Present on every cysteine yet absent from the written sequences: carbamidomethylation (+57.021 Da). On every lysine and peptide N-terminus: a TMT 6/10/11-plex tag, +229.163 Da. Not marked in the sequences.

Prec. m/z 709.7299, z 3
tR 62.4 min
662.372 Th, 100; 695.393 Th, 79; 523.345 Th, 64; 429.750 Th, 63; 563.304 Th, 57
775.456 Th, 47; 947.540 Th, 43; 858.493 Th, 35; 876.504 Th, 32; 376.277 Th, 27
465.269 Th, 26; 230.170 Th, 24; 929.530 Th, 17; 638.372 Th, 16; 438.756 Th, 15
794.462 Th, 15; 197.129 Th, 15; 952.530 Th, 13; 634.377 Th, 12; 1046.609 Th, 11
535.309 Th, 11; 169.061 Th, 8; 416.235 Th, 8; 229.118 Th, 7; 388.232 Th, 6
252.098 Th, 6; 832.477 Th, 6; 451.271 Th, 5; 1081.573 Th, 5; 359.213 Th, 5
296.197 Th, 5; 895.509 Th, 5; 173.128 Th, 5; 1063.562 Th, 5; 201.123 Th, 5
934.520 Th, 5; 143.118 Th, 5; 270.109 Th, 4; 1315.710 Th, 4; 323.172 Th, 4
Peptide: EGFVLTAVEGTVGDFK
Estimated confidence: secure
Modifications: only the fixed ones
Formula: C92[13C]8H157N19[15N]2O29
Error: +0.6 ppm
Cleavages seen: 15 of 15
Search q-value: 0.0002
Species: Rattus norvegicus
Observed mass: 2126.168 Da
Residues whose order the peaks leave open: none
Identified fragments: 173.13 [int. TV-CO], 201.12 [int. TV], 229.12 [int. VE], 230.17 [whole tag], 359.21 [b1], 376.28 [y1], 416.24 [b2], 523.35 [y2], 535.31 [a3], 563.30 [b3], 634.38 [a4], 638.37 [y3], 662.37 [b4], 695.39 [y4], 775.46 [b5], 794.46 [y5], 858.49 [b6-H2O], 876.50 [b6], 895.51 [y6], 929.53 [b7-H2O], 934.52 [y7-H2O], 947.54 [b7], 952.53 [y7], 1046.61 [b8], 1063.56 [y8-H2O], 1081.57 [y8], 1315.71 [b11-H2O]

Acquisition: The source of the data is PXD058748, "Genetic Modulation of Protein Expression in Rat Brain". Derived from Rattus norvegicus. Conditions of this sample: material: whole brain. enzyme=trypsin. Setup: Orbitrap Fusion, HCD.